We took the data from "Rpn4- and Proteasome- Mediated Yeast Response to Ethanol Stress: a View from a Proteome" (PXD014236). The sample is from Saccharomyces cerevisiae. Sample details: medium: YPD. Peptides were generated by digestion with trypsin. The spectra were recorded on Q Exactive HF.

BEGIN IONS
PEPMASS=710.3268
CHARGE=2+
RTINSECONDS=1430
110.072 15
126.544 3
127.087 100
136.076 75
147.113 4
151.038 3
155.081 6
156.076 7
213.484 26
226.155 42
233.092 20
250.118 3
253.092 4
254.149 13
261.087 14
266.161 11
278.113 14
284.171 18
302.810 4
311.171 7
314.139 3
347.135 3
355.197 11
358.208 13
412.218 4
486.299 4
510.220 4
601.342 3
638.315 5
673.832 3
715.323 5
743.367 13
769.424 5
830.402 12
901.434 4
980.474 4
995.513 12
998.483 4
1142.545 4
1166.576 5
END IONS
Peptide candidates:
- YNSGPASGSSLDHK: 0.99
Mods: none; Elemental formula: C59H90N18O23; Monoisotopic mass: 1418.6426 Da; Precursor mass error: -2.5 ppm; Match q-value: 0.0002; From protein: Protein APA1 (APA1, P16550); Organism: Saccharomyces cerevisiae; Precursor neutral mass: 1418.639 Da; Cleavage: one end was not made by the enzyme; Order not shown by the fragments: Y1-N2, S3-G4, G8-D12
Peaks accounted for:
110.072 → immonium H
136.076 → immonium Y
147.113 → y1
250.118 → a2
261.087 → b2-17
266.161 → y2-18
278.113 → b2
284.171 → y2
347.135 → b3-18
743.367 → y7
830.402 → y8
901.434 → y9
980.474 → y10-18
998.483 → y10
1142.545 → y12